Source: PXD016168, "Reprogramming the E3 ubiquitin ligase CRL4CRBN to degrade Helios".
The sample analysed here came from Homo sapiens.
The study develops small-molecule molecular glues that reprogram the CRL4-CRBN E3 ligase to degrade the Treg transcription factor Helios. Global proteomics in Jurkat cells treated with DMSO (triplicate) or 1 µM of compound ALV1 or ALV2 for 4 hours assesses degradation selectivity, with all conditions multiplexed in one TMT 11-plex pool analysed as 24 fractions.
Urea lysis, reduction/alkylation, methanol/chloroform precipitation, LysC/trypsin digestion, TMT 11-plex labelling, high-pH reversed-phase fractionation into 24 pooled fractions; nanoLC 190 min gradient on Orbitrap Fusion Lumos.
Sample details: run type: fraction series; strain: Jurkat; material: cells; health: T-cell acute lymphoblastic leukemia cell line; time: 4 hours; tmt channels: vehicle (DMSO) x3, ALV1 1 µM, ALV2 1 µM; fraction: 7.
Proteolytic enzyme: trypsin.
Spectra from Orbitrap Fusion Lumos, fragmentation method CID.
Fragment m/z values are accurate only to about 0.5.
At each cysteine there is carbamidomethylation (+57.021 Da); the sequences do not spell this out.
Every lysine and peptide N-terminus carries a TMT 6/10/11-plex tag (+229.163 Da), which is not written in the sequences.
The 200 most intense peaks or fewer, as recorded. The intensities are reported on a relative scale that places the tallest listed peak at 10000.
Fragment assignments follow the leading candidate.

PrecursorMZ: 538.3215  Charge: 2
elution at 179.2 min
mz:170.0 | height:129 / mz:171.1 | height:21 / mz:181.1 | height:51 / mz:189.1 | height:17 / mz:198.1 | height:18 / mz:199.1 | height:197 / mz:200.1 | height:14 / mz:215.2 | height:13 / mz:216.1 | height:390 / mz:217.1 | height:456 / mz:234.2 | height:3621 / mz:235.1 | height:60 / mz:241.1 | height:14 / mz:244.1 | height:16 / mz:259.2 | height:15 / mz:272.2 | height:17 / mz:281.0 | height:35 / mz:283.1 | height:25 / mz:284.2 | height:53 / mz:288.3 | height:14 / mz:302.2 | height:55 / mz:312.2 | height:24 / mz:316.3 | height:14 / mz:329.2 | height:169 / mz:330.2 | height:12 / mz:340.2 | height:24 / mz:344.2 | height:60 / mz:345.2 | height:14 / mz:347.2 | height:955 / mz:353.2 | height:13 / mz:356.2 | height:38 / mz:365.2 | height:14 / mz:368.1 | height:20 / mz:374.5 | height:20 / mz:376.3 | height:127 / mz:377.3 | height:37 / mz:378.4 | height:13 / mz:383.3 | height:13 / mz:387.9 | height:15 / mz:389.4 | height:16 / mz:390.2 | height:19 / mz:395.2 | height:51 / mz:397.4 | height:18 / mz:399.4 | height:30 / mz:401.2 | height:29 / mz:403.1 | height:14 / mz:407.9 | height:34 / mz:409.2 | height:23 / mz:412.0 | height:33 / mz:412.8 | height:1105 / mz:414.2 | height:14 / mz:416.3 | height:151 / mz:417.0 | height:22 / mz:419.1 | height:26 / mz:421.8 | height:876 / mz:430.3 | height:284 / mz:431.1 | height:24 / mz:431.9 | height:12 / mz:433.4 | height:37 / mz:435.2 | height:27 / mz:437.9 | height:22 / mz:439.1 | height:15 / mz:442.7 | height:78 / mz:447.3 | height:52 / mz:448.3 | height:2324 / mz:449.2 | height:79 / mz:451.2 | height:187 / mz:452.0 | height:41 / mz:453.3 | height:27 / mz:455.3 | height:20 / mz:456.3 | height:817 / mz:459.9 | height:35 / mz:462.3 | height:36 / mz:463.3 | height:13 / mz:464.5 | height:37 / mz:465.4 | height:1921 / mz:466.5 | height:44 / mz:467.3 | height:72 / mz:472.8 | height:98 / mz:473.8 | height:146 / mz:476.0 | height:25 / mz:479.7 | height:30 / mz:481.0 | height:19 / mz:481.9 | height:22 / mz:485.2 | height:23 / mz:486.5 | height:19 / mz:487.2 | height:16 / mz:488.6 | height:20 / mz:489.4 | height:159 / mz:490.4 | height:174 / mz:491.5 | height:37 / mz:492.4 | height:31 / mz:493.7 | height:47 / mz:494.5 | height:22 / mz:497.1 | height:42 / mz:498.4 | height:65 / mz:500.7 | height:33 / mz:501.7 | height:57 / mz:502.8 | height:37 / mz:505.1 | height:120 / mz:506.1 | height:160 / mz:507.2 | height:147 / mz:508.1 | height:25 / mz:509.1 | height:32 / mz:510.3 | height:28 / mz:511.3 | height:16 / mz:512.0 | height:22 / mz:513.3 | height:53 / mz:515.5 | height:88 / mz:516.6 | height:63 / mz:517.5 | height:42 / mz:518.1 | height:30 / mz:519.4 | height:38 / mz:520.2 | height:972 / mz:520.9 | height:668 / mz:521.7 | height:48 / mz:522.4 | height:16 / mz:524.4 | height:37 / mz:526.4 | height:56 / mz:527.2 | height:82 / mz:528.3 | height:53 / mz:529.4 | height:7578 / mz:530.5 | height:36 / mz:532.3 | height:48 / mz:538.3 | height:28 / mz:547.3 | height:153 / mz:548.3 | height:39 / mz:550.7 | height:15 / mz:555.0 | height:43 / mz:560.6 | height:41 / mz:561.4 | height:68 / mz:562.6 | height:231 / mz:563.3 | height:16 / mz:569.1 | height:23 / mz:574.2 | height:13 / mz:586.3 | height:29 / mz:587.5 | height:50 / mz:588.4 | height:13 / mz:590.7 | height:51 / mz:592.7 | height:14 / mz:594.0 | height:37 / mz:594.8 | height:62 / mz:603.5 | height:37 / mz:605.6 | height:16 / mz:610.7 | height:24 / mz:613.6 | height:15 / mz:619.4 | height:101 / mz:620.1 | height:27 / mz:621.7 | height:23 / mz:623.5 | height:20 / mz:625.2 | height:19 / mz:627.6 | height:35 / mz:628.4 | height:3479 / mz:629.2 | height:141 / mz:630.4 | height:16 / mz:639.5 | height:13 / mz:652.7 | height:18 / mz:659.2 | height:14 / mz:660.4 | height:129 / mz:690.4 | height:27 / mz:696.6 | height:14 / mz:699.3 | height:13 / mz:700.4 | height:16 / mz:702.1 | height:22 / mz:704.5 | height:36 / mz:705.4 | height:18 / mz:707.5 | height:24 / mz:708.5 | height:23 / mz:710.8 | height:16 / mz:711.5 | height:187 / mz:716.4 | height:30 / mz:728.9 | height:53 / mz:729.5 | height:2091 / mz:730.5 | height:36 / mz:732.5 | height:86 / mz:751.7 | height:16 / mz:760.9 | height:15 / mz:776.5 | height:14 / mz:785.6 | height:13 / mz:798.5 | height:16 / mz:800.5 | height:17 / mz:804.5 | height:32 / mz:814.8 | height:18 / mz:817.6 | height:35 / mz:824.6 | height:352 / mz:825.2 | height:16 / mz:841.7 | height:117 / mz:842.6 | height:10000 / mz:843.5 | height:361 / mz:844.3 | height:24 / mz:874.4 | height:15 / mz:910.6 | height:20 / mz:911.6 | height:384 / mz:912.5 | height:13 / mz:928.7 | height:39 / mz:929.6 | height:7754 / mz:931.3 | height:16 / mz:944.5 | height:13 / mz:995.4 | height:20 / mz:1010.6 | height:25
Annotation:
234.2 → y2 +SQ
347.2 → y3 +L
448.3 → y4 +T
628.4 → b3 +WLV
729.5 → b4 +T
842.6 → b5 +L
929.6 → b6 +S
216.1 → y2-18
217.1 → y2-17
430.3 → y4-18
824.6 → b5-18
911.6 → b6-18
431.1 → y4-18 iso1
449.2 → y4 iso1
730.5 → b4 iso1
843.5 → b5 iso1
912.5 → b6-18 iso1
Putative IDs:
1) WLVTLSQ - 0.99
PTMs: only the fixed ones; Chemical formula: C48[13C]4H83N10[15N]O13; Calculated monoisotopic mass: 1074.6276 Da; Explained intensity: 60%; Protein: Protein prenyltransferase alpha subunit repeat-containing protein 1 (PTAR1, Q7Z6K3); Order not fixed by the main ion series: W1-V3